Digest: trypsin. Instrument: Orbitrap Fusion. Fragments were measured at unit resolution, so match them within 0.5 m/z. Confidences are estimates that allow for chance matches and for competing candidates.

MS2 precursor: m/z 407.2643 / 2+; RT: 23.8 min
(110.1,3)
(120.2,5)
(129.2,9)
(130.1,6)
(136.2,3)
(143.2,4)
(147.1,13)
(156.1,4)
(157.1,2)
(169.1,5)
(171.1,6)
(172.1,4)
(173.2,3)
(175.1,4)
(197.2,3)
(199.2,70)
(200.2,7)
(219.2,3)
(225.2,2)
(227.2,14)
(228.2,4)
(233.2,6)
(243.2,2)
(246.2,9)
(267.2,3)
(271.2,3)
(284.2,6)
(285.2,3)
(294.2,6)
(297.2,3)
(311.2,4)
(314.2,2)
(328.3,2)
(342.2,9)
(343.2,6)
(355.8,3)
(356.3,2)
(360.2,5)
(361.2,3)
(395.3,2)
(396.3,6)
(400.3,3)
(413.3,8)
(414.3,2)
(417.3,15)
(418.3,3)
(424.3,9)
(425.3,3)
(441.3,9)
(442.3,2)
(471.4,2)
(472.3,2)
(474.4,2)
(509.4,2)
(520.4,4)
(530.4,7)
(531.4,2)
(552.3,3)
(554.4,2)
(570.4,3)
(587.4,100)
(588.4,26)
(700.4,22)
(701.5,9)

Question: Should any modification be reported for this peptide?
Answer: None to report.

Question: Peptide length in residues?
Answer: Residue count: 8.

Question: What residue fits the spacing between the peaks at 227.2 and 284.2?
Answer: Between the peaks lies a gap of 57.0, matching glycine (G), for which the residue mass is 57.0.

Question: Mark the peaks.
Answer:
m/z 147.1: y1 +K
m/z 246.2: y2 +V
m/z 360.2: y3 +N
m/z 417.3: y4 +G
m/z 530.4: y5 +L
m/z 587.4: y6 +G
m/z 700.4: y7 +L
m/z 227.2: b2 +LL
m/z 284.2: b3 +G
m/z 129.2: y1-H2O
m/z 342.2: y3-H2O
m/z 400.3: y4-NH3
m/z 570.4: y6-NH3
m/z 199.2: a2
m/z 418.3: y4 13C
m/z 531.4: y5 13C
m/z 588.4: y6 13C
m/z 701.5: y7 13C

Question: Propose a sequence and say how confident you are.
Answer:
1. LLGLGNVK [99%]